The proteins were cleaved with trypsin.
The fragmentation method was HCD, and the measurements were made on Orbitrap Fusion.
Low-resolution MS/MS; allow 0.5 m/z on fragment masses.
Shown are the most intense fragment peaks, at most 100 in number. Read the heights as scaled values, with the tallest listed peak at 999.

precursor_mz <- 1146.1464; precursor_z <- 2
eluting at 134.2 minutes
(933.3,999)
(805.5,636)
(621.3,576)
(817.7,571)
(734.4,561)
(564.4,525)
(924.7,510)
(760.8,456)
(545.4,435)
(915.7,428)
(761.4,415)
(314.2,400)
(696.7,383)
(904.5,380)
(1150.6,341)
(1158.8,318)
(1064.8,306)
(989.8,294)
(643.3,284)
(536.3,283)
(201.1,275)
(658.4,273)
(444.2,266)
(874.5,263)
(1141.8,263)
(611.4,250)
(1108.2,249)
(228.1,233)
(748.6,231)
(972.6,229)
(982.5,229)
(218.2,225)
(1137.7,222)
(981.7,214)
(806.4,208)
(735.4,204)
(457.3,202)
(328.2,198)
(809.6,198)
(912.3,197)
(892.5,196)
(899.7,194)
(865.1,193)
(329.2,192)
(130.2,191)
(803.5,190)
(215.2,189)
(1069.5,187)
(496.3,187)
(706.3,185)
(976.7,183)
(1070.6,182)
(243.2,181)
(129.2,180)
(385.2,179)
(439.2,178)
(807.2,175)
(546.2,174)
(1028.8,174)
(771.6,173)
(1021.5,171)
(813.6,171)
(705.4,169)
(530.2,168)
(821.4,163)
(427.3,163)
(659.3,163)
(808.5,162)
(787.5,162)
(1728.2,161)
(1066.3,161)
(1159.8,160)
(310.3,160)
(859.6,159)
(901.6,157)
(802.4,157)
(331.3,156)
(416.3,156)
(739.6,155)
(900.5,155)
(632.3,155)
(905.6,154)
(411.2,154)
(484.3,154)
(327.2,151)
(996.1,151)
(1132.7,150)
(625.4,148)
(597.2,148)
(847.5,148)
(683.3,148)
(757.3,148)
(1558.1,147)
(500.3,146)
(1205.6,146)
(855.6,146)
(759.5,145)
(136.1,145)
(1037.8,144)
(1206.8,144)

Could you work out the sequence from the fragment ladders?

The uncharged mass of the precursor at m/z 1146.1464 (2+) is 2290.278 Da.

Beginning at water plus a proton (19.018), read the y ions from the C-terminus:
y2 218.2: +199.2 = a gap consistent with A + K/Q
y3 331.3: +113.1 = L/I
y4 444.2: +112.9 = L/I
y5 545.4: +101.2 = T
y6 658.4: +113.0 = L/I
y7 771.6: +113.2 = L/I
y8 899.7: +128.1 = K/Q
y10 1141.8: +242.1 = a gap consistent with E + L/I, or K/Q + N
What remains between the final y ion and the whole peptide (MH+)? 1149.5 = an unassigned stretch

From a start of one proton (1.007), the b ions read from the N-terminal end:
b2 201.1: +200.1 = a gap consistent with A + E, or C + P, or L/I + S, or T + V
b3 314.2: +113.1 = L/I
b4 427.3: +113.1 = L/I
b5 564.4: +137.1 = H
b6 621.3: +56.9 = G
b7 734.4: +113.1 = L/I
b8 821.4: +87.0 = S
b9 892.5: +71.1 = A
b10 1021.5: +129.0 = E
b11 1150.6: +129.1 = E

Partial sequence: [gap 200.1]LLHGLSAEE[gap 242.1](K/Q)LLTLL[gap 199.2]. I and L are not distinguished.

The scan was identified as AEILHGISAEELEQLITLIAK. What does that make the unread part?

200.1 Da is AE, whose residues add up to 200.080.
242.1 Da is LE, whose residues add up to 242.127.
199.2 Da is AK, whose residues add up to 199.132.
Its calculated mass is 2290.278 Da, and the precursor gives 2290.278.

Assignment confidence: confident, 99%
Ion assignments: y1-H2O at 129.2; b2 at 201.1; y2 at 218.2; b3 at 314.2; y3 at 331.3; b4 at 427.3; y4 at 444.2; a5 at 536.3; y5 at 545.4; b5 at 564.4; b6 at 621.3; y6 at 658.4; b7 at 734.4; b7 iso1 at 735.4; y7 at 771.6; b8-H2O at 803.5; b15++ at 817.7; b8 at 821.4; b9-H2O at 874.5; b9 at 892.5; y8 at 899.7; b17++ at 924.7; y17++ at 933.3; y18++ at 989.8; b10 at 1021.5; b11-H2O at 1132.7; y10 at 1141.8; b11 at 1150.6